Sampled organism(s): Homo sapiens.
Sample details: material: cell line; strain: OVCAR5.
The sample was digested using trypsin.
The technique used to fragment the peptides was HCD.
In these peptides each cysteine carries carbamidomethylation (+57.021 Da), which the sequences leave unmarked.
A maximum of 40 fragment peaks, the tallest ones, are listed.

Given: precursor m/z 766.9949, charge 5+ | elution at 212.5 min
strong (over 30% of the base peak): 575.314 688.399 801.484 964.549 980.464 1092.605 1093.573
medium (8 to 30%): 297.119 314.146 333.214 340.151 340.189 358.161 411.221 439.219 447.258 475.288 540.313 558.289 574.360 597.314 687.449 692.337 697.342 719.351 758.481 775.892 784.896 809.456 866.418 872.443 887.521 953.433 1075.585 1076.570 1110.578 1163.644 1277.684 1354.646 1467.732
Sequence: IDEPLEGSEDRIITITGTQDQIQNAQYLLQNSVK at M+1 [more likely than not, 65%]; IDEPLEGSEDRIITITGTQDQ[Deamidated]IQNAQYLLQNSVK [less likely, 10%]; IDEPLEGSEDRIITITGTQ[Deamidated]DQIQNAQYLLQNSVK [less likely, 10%]; IDEPLEGSEDRIITITGTQDQIQ[Deamidated]NAQYLLQNSVK [less likely, 5%]
Protein: Heterogeneous nuclear ribonucleoprotein K (HNRNPK, P61978)
Assigned peaks for the leading candidate:
688.40  y6
964.55  y8
801.48  y7
575.31  y5
1092.61  y9
358.16  b3
447.26  y4
340.15  b3-H2O
314.15  int(QNA)
1277.68  y11
558.29  y5-NH3
1163.64  y10
1075.59  y9-NH3
775.89  b14-H2O++
333.21  y3
1354.65  b12
697.34  b6
340.19  int(EPL)
1467.73  b13
784.90  b14++